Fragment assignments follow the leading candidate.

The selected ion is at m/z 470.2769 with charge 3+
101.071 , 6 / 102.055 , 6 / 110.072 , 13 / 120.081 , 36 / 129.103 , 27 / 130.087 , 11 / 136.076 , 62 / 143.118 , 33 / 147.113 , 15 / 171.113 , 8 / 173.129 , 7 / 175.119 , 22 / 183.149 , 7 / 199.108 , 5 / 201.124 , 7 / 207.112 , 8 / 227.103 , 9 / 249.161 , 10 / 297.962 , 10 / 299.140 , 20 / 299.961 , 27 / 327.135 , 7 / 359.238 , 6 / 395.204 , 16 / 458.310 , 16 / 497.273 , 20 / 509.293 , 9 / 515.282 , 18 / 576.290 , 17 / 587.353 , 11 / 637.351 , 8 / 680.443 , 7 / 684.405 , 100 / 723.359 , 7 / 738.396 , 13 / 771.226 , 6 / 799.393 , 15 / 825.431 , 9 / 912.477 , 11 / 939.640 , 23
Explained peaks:
immonium E: 102.055
y1: 175.119
b4-NH3++: 199.108
b2-NH3: 227.103
y3: 359.238
y4: 458.310
b5-H2O: 497.273
b5: 515.282
y5: 587.353
y6: 684.405
Suggested sequence: KDAVTPIPEVALR
Est. probability: 0.99
Modifications: none
Chemical formula: C63H109N17O19
Precursor error: +0.2 ppm
Explained intensity: 32%
Cleavages seen: 6 of 12
Species: Trypanosoma brucei
Observed mass: 1407.809 Da
Stretches of unproven order: K1-T5, P6-I7, A11-L12

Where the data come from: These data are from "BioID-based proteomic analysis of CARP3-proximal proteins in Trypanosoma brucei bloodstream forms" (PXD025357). organism=Trypanosoma brucei. The enzyme used for digestion was trypsin. The mass spectrometer used for acquisition was Q Exactive. Where isotope peaks gave a fragment's charge, it was converted to its singly charged m/z.